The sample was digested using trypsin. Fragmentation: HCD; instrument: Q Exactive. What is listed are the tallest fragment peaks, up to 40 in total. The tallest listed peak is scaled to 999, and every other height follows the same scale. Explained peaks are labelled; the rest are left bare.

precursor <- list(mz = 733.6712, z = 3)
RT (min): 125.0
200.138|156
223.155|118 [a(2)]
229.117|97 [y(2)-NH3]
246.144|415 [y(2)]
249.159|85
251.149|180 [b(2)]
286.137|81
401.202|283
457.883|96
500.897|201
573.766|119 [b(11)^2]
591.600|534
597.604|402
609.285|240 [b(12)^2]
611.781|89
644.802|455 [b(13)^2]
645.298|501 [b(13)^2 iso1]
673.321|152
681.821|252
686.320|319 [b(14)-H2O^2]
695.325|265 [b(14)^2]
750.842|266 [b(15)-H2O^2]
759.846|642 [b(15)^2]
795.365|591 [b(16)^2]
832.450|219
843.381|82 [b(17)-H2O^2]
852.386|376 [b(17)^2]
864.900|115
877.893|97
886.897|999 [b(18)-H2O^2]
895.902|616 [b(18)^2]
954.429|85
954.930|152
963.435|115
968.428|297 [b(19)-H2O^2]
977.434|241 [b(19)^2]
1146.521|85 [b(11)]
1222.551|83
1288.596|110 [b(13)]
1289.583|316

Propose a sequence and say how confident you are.
1. HIQSNHGLSGDAATEANSYIN, near certain, 99%

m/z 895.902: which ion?
That peak, m/z 895.902, is b(18)^2: the first 18 residues (HIQSNHGLSGDAATEANS), charge 2+.